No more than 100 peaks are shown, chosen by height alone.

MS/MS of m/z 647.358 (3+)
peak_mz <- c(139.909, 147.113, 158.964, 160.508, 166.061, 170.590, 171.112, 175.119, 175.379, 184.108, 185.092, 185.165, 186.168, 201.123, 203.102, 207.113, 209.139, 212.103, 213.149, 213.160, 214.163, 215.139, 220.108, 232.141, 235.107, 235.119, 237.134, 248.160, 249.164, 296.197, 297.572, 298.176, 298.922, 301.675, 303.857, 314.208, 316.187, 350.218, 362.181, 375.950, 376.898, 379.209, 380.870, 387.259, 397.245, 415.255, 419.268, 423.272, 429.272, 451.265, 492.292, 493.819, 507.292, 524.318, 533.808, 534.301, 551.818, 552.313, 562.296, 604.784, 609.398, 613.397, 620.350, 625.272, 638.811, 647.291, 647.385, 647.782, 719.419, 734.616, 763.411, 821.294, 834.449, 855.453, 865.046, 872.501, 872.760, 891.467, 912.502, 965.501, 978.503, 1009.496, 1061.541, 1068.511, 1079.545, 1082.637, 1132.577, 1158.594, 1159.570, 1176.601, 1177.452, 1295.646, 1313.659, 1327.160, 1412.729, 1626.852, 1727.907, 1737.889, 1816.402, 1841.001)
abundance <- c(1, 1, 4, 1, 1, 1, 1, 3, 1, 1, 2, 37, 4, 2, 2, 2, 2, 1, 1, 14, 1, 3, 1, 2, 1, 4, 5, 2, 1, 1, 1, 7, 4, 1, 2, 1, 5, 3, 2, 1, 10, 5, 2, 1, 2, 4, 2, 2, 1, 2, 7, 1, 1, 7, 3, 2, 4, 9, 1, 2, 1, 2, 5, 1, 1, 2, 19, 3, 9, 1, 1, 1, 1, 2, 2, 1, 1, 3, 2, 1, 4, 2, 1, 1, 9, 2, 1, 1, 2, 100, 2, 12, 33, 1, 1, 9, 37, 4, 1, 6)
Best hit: VLTTLVHPTSGDVQIFGR, 99%
Theoretical neutral mass: 1939.0527 Da
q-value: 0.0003
From protein: ABC efflux transporter, ATP-binding protein (NVIE_024690, A0A060HML5)
Taxon: Nitrososphaera viennensis
Neutral mass: 1939.052 Da
Fragment matches: 175.119 is y1; 185.092 is TT-H2O internal; 185.165 is a2; 186.168 is a2 isotope; 203.102 is TT internal; 209.139 is VH-CO internal; 213.160 is b2; 214.163 is b2 isotope; 215.139 is LT internal; 232.141 is y2; 235.119 is HP internal; 237.134 is VH internal; 296.197 is b3-H2O; 298.176 is LTT-H2O internal; 314.208 is b3; 316.187 is LTT internal; 350.218 is LVH internal; 362.181 is y3-NH3; 379.209 is y3; 387.259 is a4; 397.245 is b4-H2O; 415.255 is b4; 429.272 is LTTL internal; 451.265 is TLVH internal; 492.292 is y4; 609.398 is b6-H2O; 620.350 is y5; 719.419 is y6; 763.411 is y14²⁺; 834.449 is y7; 855.453 is y16-H2O²⁺; 891.467 is y8; 978.503 is y9; 1061.541 is y10-H2O; 1079.545 is y10; 1158.594 is y11-H2O; 1159.570 is y11-NH3; 1176.601 is y11; 1295.646 is y12-H2O; 1313.659 is y12; 1412.729 is y13; 1626.852 is y15; 1727.907 is y16; 1841.001 is y17

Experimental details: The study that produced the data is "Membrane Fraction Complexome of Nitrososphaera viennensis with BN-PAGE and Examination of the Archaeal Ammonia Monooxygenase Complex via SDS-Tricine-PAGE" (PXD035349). The sample was obtained from Nitrososphaera viennensis EN76. Conditions of this sample: strain: EN76; material: membrane fraction; medium: freshwater medium with ammonium chloride and pyruvate; setting: continuous bioreactor culture; extract: n-dodecyl-beta-D-maltoside solubilised membrane proteins, gel bands. Enzyme used for proteolysis: trypsin. The mass spectrometer used for acquisition was Q Exactive HF. Processing: isotope clusters collapsed and converted to charge 1; other peaks left as measured.